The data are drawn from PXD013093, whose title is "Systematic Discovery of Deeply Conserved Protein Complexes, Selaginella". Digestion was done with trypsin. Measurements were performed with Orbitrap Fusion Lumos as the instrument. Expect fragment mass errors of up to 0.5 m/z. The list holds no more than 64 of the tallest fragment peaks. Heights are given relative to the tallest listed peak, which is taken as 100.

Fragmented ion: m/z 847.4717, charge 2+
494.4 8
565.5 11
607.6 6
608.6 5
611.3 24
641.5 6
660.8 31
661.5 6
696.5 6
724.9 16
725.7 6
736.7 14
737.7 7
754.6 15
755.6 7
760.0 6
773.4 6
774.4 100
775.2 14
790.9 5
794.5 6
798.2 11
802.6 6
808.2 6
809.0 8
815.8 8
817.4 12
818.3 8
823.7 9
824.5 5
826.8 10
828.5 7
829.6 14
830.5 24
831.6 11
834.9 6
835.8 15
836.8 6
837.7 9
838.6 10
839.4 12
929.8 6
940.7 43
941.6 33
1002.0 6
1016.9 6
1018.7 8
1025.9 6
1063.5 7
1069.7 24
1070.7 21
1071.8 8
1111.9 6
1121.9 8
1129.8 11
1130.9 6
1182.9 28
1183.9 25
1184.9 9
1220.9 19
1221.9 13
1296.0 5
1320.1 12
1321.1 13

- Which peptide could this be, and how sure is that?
  ILATILEPFMPSFSK
Estimated probability: 90%

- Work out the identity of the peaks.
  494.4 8 b5-H2O+
565.5 11 y5+
607.6 6 b6-H2O+
608.6 5 ?
611.3 24 ?
641.5 6 ?
660.8 31 ?
661.5 6 ?
696.5 6 y6+
724.9 16 ?
725.7 6 ?
736.7 14 b7-H2O+
737.7 7 b7-H2O+ M+1
754.6 15 b7+
755.6 7 b7+ M+1
760.0 6 ?
773.4 6 ?
774.4 100 ?
775.2 14 ?
790.9 5 ?
794.5 6 ?
798.2 11 ?
802.6 6 ?
808.2 6 ?
809.0 8 ?
815.8 8 ?
817.4 12 ?
818.3 8 ?
823.7 9 a8+
824.5 5 ?
826.8 10 ?
828.5 7 ?
829.6 14 ?
830.5 24 ?
831.6 11 ?
834.9 6 ?
835.8 15 ?
836.8 6 ?
837.7 9 ?
838.6 10 parent-H2O++
839.4 12 ?
929.8 6 ?
940.7 43 y8+
941.6 33 ?
1002.0 6 ?
1016.9 6 ?
1018.7 8 ?
1025.9 6 ?
1063.5 7 ?
1069.7 24 y9+
1070.7 21 ?
1071.8 8 ?
1111.9 6 b10-H2O+
1121.9 8 ?
1129.8 11 b10+
1130.9 6 b10+ M+1
1182.9 28 y10+
1183.9 25 y10+ M+1
1184.9 9 ?
1220.9 19 ?
1221.9 13 ?
1296.0 5 ?
1320.1 12 ?
1321.1 13 ?

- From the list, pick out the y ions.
  y5, y6, y8, y9 and y10.

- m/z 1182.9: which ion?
  What appears at m/z 1182.9 is y10+, namely the last 10 residues (LEPFMPSFSK), charge 1+.